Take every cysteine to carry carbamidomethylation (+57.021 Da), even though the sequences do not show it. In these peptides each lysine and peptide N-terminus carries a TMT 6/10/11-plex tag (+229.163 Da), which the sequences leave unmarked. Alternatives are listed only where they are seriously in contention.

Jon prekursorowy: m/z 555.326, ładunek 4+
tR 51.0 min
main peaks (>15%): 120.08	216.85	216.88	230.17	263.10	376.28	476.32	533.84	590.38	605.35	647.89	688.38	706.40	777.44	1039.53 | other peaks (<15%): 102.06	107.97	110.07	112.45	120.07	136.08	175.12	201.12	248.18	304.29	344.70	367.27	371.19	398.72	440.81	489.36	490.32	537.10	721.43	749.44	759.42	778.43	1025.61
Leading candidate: FLDTAFDLDAFKK
Conf.: 0.99
Other possibilities: none found
Share of listed intensity explained: 69% | Backbone bonds with an ion: 11 of 12 | Protein's organism: Rattus norvegicus | Observed mass: 2217.275 Da
Fragment ions: immonium F at 120.08, b5 at 777.44, y5^2 at 533.84, b4 at 706.40, y4^2 at 476.32, y1 at 376.28, y6^2 at 590.38, b3 at 605.35, cleaved tag at 230.17, y7^2 at 647.89, b4-H2O at 688.38, b7 at 1039.53, int. FD at 263.10, y3^2 at 440.81, y8^2 at 721.43, b2 at 490.32, a5 at 749.44, y2^2 at 367.27, b5-H2O at 759.42

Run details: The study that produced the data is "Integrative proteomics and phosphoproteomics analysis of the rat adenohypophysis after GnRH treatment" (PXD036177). The sample was taken from Rattus norvegicus. Recorded for this sample: material: adenohypophysis; multiplexed conditions: negative control and GnRH (gonadorelin) treated. Proteins were subjected to digestion with trypsin. For these measurements the instrument was Q Exactive HF and fragmentation was done by HCD.